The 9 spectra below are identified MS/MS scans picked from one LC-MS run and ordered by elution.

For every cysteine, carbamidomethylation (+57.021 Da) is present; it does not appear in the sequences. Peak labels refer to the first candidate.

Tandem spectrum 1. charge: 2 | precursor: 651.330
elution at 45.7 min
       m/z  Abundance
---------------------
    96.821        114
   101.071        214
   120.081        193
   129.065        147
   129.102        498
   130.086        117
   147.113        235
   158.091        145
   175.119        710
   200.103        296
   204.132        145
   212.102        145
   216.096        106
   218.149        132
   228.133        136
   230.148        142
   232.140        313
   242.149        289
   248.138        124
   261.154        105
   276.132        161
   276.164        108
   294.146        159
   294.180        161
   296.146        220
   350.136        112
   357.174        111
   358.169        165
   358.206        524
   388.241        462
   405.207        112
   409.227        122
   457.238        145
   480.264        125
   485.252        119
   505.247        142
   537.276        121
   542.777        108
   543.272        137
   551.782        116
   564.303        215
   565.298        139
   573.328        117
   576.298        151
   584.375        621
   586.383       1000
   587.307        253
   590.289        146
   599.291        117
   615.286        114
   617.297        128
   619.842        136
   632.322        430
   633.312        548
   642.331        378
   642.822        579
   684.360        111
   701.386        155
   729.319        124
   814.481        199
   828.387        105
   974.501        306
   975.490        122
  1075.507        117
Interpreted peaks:
147.113,y1 +K
204.132,y2 +G
261.154,y3 +G
358.206,y4 +P
573.328,y6 +SK
701.386,y7 +Q
814.481,y8 +L
974.501,y9 +C
551.782,y10(2+) +Q
587.307,y11(2+) +A
129.065,b2 +GA
200.103,b3 +A
729.319,b7
129.102,y1-H2O
130.086,y1-NH3
684.360,y7-NH3
542.777,y10-H2O(2+)
543.272,y10-NH3(2+)
101.071,a2
642.331,p-H2O(2+)
642.822,p-NH3(2+)
212.102,int. PGG
Best match: GAAQCLQSKPGGK
Match probability: 0.90
Mods: only the fixed ones | Order not shown by the fragments: G1-A2, S8-K9

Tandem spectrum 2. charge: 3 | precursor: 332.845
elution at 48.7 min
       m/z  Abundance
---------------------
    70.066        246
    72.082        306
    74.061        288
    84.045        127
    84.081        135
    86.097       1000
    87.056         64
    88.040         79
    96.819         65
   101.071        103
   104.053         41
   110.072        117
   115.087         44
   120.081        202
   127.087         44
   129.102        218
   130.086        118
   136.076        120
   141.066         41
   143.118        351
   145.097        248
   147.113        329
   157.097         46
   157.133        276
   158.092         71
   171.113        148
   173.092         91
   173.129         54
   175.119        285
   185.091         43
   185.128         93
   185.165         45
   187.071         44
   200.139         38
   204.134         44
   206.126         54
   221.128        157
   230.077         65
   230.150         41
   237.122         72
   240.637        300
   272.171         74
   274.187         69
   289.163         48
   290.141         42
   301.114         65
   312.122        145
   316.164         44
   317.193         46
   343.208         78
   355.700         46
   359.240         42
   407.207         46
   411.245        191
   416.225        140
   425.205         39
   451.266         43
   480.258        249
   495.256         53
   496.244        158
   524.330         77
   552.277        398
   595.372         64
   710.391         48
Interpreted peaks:
175.119,y1 +R
274.187,y2 +V
411.245,y3 +H
206.126,y3(2+)
524.330,y4 +I
595.372,y5 +A
710.391,y6 +D
355.700,y6(2+)
173.092,b2 +TA
158.092,y1-NH3
74.061,a1
145.097,a2
301.114,int. AND
72.082,immonium V
86.097,immonium L/I
87.056,immonium N
88.040,immonium D
110.072,immonium H
Best match: TANDAIHVR
Match probability: 0.99
Mods: none | Order not shown by the fragments: T1-A2

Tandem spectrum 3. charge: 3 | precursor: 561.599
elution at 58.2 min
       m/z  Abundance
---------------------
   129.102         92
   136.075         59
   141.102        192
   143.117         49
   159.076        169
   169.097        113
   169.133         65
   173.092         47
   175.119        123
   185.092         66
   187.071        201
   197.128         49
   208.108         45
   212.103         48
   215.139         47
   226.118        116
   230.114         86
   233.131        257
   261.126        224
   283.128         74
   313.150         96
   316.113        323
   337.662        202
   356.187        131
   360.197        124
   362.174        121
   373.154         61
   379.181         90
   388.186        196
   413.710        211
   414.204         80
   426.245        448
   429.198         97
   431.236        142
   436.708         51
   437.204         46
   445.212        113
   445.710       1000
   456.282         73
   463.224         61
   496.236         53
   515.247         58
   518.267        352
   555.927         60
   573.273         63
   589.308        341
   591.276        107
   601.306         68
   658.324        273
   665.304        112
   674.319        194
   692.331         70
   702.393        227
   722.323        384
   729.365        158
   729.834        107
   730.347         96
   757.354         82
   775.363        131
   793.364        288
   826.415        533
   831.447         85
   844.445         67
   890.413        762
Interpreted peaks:
175.119,y1 +R
360.197,y3 +AN
431.236,y4 +A
518.267,y5 +S
665.304,y6 +M[Oxidation]
722.323,y7 +G
445.710,y9(2+) +PA
496.236,y10(2+) +T
261.126,b2 +M[Oxidation]L
362.174,b3 +T
463.224,b4 +T
591.276,b5 +Q
692.331,b6 +T
793.364,b7 +T
890.413,b8 +P
414.204,y4-NH3
601.306,y6-CH4SO
658.324,y7-CH4SO
729.365,y8-CH4SO
388.186,y8-H2O(2+)
826.415,y9-CH4SO
413.710,y9-CH4SO(2+)
436.708,y9-H2O(2+)
437.204,y9-NH3(2+)
197.128,b2-CH4SO
445.212,b4-H2O
573.273,b5-H2O
674.319,b6-H2O
775.363,b7-H2O
233.131,a2
555.927,p-NH3(3+)
141.102,int. PA-CO
159.076,int. SA
169.097,int. PA
212.103,int. TQ-H2O
215.139,int. LT
226.118,int. PAG
230.114,int. TQ
373.154,int. PAGM[Oxidation]
Best match: M[Oxidation]LTTQTTPAGM[Oxidation]SAANR
Match probability: 0.99
Mods: oxidation on M1 and oxidation on M11 | Order not shown by the fragments: M1-L2, A14-N15

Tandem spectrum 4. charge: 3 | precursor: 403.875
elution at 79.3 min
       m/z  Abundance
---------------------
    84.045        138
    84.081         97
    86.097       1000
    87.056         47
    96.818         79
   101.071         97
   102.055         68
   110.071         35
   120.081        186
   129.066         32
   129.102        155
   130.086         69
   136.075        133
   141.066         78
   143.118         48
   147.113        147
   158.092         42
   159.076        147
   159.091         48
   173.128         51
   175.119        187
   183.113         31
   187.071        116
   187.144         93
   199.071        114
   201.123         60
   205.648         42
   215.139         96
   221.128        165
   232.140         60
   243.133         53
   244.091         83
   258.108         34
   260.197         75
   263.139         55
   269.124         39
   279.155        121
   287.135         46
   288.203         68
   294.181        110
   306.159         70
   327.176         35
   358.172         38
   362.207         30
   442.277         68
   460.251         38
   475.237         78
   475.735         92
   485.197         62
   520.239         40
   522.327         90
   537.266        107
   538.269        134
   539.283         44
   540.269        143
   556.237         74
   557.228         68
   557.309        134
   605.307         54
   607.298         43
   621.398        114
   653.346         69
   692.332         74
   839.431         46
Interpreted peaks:
175.119,y1 +R
232.140,y2 +G
540.269,y5 +GNH
653.346,y6 +L
327.176,y6(2+)
839.431,y7 +W
243.133,b2 +IE
158.092,y1-NH3
475.735,y8-NH3(2+)
215.139,a2
605.307,p(2+)
84.045,immonium E-H2O
86.097,immonium L/I
87.056,immonium N
101.071,immonium Q
102.055,immonium E
110.071,immonium H
159.091,immonium W
Best match: IEQWLGNHGR
Match probability: 0.99
Mods: none | Order not shown by the fragments: I1-E2, G6-H8

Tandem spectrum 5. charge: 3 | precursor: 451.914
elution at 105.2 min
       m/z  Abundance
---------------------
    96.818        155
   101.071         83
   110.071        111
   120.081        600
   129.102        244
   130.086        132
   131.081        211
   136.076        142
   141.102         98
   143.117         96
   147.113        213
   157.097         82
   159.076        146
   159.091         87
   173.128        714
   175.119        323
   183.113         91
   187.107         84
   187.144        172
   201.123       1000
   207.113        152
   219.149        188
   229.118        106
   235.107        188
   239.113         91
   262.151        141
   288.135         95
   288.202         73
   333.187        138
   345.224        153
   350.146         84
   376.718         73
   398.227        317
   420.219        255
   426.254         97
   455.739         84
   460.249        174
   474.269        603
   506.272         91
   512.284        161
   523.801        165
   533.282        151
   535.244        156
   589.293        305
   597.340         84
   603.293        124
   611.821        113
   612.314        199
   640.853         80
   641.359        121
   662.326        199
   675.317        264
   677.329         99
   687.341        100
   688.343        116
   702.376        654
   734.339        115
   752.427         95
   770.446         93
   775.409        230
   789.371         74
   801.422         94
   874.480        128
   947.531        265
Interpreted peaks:
175.119,y1 +R
533.282,y4 +TAW
662.326,y5 +E
775.409,y6 +I
874.480,y7 +V
506.272,y8(2+) +H
611.821,y10-H2O(2+)
612.314,y10-NH3(2+)
101.071,immonium Q
110.071,immonium H
159.091,immonium W
Best match: IQTHVIETAWR
Match probability: 0.90
Mods: none | Order not shown by the fragments: I1-T3, T8-W10

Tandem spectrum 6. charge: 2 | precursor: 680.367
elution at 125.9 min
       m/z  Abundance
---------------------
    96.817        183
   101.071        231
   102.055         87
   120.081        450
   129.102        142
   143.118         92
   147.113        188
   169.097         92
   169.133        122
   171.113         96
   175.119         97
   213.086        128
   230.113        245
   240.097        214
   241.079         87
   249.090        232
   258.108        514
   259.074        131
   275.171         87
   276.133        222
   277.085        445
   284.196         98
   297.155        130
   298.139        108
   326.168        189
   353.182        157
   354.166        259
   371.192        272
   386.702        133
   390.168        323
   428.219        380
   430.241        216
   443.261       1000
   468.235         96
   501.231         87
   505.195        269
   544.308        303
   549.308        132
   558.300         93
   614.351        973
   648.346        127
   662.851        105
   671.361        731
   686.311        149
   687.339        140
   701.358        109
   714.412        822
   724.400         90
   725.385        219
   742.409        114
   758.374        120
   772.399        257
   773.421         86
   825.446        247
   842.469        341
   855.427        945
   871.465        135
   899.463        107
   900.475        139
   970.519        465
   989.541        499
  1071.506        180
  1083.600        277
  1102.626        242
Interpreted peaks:
147.113,y1 +K
275.171,y2 +Q
443.261,y4 +PA
544.308,y5 +T
714.412,y7 +GL
842.469,y8 +Q
989.541,y9 +F
1102.626,y10 +I
258.108,b2 +QE
371.192,b3 +I
129.102,y1-H2O
825.446,y8-NH3
240.097,b2-H2O
241.079,b2-NH3
353.182,b3-H2O
354.166,b3-NH3
501.231,b4-NH3
686.311,b6-NH3
899.463,b8-H2O
101.071,a1
230.113,a2
671.361,p-H2O(2+)
143.118,int. GL-CO
169.097,int. PA
171.113,int. GL
297.155,int. PAQ
102.055,immonium E
120.081,immonium F
Best match: QEIFQGLTPAQK
Match probability: 0.99
Mods: none | Order not shown by the fragments: Q1-E2, G6-L7, P9-A10
Another precursor seems to contribute: QFQPTVAVVSEPAEQPASR [z=3] - y1 175.119, b2 276.133, y4 430.241, y5 558.300, y6 687.339, b6 701.358, y7 758.374, b7 772.399, y8 855.427, b8 871.465, y10 1071.506

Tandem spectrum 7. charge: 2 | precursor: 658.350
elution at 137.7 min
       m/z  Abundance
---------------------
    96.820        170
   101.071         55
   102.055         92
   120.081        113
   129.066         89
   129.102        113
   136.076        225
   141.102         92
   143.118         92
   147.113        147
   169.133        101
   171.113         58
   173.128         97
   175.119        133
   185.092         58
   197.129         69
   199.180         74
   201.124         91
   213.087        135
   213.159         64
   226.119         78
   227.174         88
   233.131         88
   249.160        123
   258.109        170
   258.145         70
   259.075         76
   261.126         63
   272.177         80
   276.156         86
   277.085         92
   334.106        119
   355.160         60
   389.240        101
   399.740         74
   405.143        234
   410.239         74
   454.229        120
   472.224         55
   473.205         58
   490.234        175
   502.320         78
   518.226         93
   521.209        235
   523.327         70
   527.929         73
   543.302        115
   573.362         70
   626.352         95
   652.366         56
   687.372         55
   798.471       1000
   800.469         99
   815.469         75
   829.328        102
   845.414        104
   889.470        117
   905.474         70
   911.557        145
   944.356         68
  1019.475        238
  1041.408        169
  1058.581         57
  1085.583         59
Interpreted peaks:
147.113,y1 +K
276.156,y2 +E
389.240,y3 +L
502.320,y4 +L
573.362,y5 +A
798.471,y7 +PQ
399.740,y7(2+)
911.557,y8 +L
129.066,b2 +AG
258.109,b3 +E
405.143,b4 +M[Oxidation]
518.226,b5 +L
129.102,y1-H2O
258.145,y2-H2O
454.229,b5-CH4SO
101.071,a2
490.234,a5
626.352,p-CH4SO(2+)
334.106,int. GEM[Oxidation]
410.239,int. LPQA
523.327,int. PQALL
652.366,int. PQALLE
102.055,immonium E
Best match: AGEM[Oxidation]LPQALLEK
Match probability: 0.99
Mods: oxidation on M4 | Order not shown by the fragments: A1-G2, P6-Q7

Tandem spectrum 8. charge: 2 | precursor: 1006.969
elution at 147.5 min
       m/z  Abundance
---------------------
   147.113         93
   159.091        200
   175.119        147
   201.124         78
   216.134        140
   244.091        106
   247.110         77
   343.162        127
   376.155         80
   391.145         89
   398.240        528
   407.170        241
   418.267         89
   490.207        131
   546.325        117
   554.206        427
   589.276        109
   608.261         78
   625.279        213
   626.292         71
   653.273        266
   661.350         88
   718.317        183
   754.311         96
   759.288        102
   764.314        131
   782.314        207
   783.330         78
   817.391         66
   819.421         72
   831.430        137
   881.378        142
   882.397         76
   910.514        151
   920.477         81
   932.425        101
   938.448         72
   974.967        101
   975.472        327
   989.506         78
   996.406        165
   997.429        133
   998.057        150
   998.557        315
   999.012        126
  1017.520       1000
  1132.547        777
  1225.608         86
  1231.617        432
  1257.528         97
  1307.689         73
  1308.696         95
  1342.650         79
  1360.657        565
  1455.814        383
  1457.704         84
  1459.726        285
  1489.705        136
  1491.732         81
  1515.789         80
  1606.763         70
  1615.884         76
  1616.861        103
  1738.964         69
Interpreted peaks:
147.113,y1 +K
418.267,y4 +TAV
546.325,y5 +Q
661.350,y6 +D
819.421,y8 +SA
1017.520,y10 +PT
1132.547,y11 +D
1231.617,y12 +V
1360.657,y13 +E
1459.726,y14 +V
1606.763,y15 +M[Oxidation]
407.170,b3 +YGW
554.206,b4 +M[Oxidation]
653.273,b5 +V
782.314,b6 +E
881.378,b7 +V
996.406,b8 +D
1342.650,y13-H2O
490.207,b4-CH4SO
589.276,b5-CH4SO
718.317,b6-CH4SO
764.314,b6-H2O
817.391,b7-CH4SO
625.279,a5
974.967,p-CH4SO(2+)
244.091,int. DQ
247.110,int. M[Oxidation]V
376.155,int. M[Oxidation]VE
391.145,int. GWM[Oxidation]
159.091,immonium W
Best match: YGWM[Oxidation]VEVDPTSADQTAVK
Match probability: 0.99
Mods: oxidation on M4 | Order not shown by the fragments: Y1-W3, P9-T10, S11-A12, T15-V17

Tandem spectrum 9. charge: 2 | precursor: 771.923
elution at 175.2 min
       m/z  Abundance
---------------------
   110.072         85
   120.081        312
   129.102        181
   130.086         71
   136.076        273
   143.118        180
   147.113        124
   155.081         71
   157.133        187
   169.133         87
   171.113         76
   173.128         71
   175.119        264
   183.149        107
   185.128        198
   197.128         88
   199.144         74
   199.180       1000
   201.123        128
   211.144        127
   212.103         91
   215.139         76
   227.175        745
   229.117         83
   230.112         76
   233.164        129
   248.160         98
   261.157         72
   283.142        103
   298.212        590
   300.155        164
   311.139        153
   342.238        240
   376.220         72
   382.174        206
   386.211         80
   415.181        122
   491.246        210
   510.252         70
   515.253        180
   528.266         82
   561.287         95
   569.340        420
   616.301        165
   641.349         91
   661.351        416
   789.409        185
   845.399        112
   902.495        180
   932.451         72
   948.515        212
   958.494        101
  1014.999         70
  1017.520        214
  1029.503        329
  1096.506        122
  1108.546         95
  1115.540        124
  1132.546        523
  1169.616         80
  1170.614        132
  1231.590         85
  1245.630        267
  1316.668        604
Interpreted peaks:
147.113,y1 +K
248.160,y2 +T
376.220,y3 +Q
491.246,y4 +D
661.351,y6 +GL
789.409,y7 +Q
902.495,y8 +L
1017.520,y9 +D
1132.546,y10 +D
1245.630,y11 +L
1316.668,y12 +A
227.175,b2 +LI
298.212,b3 +A
641.349,b6 +LDD
129.102,y1-H2O
130.086,y1-NH3
199.180,a2
143.118,int. GL-CO
157.133,int. IA-CO
171.113,int. GL
185.128,int. IA
201.123,int. LD-CO
212.103,int. QT-H2O
229.117,int. LD
230.112,int. QT
300.155,int. ALD
415.181,int. ALDD
Best match: LIALDDLQGLDQTK
Match probability: 0.99
Mods: none | Order not shown by the fragments: G9-L10

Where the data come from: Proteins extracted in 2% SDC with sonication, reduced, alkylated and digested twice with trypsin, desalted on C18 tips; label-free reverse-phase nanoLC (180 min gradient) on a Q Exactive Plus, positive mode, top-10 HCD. Sample conditions: organism: Synechococcus; treatment: cyanophage infection. Digestion: trypsin. The method of fragmentation was HCD.